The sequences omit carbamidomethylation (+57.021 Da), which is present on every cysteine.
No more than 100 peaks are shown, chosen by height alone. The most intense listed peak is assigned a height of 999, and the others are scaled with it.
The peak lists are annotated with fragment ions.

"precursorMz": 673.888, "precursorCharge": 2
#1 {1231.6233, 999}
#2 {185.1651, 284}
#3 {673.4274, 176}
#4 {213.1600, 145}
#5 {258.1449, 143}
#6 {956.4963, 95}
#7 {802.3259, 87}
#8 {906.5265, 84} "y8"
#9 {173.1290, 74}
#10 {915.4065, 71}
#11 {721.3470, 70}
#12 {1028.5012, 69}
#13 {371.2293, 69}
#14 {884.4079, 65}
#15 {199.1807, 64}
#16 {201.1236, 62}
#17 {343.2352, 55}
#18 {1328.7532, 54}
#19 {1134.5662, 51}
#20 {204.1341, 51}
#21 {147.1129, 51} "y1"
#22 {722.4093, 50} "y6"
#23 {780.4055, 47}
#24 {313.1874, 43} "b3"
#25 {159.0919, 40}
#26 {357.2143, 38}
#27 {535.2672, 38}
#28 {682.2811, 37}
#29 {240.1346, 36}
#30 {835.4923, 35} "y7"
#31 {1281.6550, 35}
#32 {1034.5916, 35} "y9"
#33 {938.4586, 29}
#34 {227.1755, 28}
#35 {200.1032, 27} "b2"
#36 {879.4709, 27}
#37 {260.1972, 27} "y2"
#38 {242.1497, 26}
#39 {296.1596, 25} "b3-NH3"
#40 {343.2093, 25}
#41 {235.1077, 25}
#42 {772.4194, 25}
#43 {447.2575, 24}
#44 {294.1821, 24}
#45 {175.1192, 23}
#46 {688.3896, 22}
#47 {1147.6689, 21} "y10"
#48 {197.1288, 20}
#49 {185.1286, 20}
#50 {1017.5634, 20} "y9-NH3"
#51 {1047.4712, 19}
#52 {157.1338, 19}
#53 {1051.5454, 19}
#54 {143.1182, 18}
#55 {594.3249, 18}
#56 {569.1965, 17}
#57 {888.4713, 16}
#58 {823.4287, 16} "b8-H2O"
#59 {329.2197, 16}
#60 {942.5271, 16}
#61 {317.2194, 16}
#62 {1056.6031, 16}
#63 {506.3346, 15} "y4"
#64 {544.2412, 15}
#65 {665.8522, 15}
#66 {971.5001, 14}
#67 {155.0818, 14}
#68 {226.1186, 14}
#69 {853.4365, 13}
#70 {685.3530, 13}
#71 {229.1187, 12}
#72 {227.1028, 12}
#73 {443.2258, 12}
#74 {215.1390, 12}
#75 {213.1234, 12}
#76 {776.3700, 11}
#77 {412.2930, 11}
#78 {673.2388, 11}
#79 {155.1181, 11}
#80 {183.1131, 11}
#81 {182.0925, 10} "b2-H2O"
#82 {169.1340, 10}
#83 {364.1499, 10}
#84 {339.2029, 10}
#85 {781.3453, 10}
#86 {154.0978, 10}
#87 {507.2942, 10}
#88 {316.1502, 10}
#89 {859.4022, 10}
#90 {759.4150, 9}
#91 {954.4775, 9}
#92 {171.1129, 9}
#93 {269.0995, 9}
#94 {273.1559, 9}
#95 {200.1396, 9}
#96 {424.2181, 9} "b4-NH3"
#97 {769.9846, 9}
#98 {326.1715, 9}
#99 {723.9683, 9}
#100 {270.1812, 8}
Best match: QALQALSEFVLK
How sure: 90%
Theoretical neutral mass: 1345.7606 Da
Intensity explained: 11%
Observed mass: 1345.761 Da
Order not fixed by the main ion series: Q1-A2, S7-E8, F9-V10

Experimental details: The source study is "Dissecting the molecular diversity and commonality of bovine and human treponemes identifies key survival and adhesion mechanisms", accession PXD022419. Conditions of this sample: organism: Treponema phagedenis; material: cell pellet. Digestion was done with trypsin. Acquisition was done on Q Exactive.